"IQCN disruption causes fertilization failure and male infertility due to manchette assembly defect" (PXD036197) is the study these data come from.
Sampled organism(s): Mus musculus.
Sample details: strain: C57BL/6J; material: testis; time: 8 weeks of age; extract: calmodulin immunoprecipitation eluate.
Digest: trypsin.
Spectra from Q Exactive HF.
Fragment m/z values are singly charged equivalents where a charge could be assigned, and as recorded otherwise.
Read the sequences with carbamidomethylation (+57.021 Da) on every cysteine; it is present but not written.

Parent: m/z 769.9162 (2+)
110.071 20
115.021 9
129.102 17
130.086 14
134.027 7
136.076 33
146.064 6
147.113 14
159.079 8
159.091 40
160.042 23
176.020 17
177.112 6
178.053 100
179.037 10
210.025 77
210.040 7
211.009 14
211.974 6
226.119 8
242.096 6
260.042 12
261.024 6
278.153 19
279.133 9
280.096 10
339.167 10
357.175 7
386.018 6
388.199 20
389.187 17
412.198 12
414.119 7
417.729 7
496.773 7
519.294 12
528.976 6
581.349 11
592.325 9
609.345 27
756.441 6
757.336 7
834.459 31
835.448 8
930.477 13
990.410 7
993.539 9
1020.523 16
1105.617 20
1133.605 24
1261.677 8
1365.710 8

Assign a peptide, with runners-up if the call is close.
#1 QNRPIPQWIQMK - 99%

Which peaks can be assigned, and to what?
129.102: y(1)-H2O
130.086: y(1)-NH3
147.113: y(1)
159.091: W immonium
278.153: y(2)
388.199: y(3)-H2O
389.187: y(3)-NH3
412.198: internal PQW
417.729: b(7) 2+
519.294: y(4)
581.349: a(5)
592.325: b(5)-NH3
609.345: b(5)
834.459: b(7)
930.477: y(7)
1020.523: b(8)
1105.617: a(9)
1133.605: b(9)
1261.677: b(10)